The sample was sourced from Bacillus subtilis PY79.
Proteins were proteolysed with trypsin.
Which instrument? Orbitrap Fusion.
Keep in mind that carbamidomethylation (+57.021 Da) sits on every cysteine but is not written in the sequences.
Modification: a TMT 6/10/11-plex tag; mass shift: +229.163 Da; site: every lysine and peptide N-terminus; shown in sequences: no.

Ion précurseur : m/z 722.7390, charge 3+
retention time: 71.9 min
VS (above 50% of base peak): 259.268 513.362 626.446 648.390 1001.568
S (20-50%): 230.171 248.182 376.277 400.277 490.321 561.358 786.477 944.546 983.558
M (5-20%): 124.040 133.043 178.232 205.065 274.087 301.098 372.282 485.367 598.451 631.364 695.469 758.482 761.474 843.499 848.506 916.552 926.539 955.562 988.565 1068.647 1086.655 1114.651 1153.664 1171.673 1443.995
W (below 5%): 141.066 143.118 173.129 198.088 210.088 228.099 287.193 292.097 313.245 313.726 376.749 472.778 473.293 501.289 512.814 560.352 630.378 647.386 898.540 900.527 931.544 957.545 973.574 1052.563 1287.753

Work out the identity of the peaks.
imm(C(cam)) 133.043 | internal-GM[+15.9949] 205.065 | intact tag 230.171 | internal-GM[+15.9949]S-H2O 274.087 | b1 287.193 | internal-GM[+15.9949]S 292.097 | a2 372.282 | y1 376.277 | b2 400.277 | y2-NH3 473.293 | a3 485.367 | y2 490.321 | b3 513.362 | y3 561.358 | a4 598.451 | b4 626.446 | y4-H2O 630.378 | y4-NH3 631.364 | y4 648.390 | a5 758.482 | y5 761.474 | b5 786.477 | b6 843.499 | y6 848.506 | a7 916.552 | b7-H2O 926.539 | y7-CH4SO 931.544 | b7 944.546 | a8 973.574 | b8-H2O 983.558 | y8-CH4SO 988.565 | b8 1001.568 | y8 1052.563 | a9 1086.655 | b9 1114.651 | b10-H2O 1153.664 | b10 1171.673

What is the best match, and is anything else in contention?
GILICGTGIGM[+15.9949]SISANK [99%]